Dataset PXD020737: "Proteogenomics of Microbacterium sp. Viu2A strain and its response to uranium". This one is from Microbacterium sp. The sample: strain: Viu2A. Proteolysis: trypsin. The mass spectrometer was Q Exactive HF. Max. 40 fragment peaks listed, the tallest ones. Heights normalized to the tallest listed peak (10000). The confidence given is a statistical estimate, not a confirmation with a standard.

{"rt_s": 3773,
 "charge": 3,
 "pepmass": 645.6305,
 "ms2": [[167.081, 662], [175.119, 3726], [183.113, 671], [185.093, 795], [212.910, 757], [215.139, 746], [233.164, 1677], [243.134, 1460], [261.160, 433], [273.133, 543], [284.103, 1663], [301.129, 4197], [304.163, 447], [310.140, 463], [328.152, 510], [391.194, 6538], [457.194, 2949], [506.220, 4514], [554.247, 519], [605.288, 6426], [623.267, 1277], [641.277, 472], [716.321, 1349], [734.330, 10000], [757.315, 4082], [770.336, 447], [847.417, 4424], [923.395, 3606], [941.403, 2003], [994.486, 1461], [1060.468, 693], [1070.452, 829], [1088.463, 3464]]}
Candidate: YHPTEEPSFIEVDSER (99%)
PTMs: none; Formula: C85H123N21O31; Monoisotopic mass: 1933.8694 Da; Measured neutral mass: 1933.870 Da; Order not fixed by the main ion series: Y1-H2, P3-E6, P7-S8
Ions assigned:
internal PS-H2O 167.081
y(1) 175.119
internal PS 185.093
internal IE-CO 215.139
internal FI-CO 233.164
internal IE 243.134
internal FI 261.160
a(2) 273.133
b(2) 301.129
y(2) 304.163
internal PTE-H2O 310.140
internal PTE 328.152
y(3) 391.194
internal PTEE 457.194
y(4) 506.220
internal PTEEP 554.247
y(5) 605.288
internal PTEEPS 641.277
y(6)-H2O 716.321
y(6) 734.330
b(6) 757.315
y(7) 847.417
b(8)-H2O 923.395
b(8) 941.403
y(8) 994.486
a(9) 1060.468
b(9)-H2O 1070.452
b(9) 1088.463